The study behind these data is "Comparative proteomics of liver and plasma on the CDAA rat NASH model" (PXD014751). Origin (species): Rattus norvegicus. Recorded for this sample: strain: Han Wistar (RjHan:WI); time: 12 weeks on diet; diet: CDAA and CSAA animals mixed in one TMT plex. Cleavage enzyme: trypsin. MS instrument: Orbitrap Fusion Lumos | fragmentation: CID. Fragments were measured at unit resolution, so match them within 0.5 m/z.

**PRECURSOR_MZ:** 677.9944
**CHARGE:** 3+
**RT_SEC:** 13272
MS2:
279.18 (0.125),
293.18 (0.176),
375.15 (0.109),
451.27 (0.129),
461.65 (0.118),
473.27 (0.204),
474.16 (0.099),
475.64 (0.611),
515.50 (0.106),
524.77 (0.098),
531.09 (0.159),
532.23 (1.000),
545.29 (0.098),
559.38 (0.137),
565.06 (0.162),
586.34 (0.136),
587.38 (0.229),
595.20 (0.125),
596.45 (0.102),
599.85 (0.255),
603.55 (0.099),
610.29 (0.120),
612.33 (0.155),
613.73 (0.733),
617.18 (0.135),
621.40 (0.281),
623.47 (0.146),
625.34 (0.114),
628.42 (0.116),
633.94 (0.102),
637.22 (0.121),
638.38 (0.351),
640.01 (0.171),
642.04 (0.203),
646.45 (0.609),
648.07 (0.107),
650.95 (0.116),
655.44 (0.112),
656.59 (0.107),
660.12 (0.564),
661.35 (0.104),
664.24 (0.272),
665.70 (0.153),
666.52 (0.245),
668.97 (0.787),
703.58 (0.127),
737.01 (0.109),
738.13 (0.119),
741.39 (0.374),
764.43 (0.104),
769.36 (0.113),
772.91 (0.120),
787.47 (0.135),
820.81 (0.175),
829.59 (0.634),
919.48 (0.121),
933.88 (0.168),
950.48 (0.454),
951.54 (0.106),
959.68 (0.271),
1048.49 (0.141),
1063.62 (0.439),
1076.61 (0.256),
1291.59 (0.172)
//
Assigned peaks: 375.15 is y3 | 545.29 is y5 | 741.39 is y7 | 919.48 is b5 | 1048.49 is b6 | 1291.59 is b8 | 646.45 is b8++ | 772.91 is b11++ | 829.59 is b12++
Peptide: (tmt)-EFYSYENEPVGIENL (prob. 90%)
Formula: C90[13C]4H135N18[15N]O31 | Monoisotopic mass: 2030.9676 Da | Mass error: -3.1 ppm | Share of listed intensity explained: 17% | Bond coverage: 6 of 14 | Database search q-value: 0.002 | Taxon: Rattus norvegicus | Observed mass: 2030.961 Da | Specificity: one end was not made by the enzyme | Order not shown by the fragments: E1-Y5, N7-E8, P9-V10, E13-L15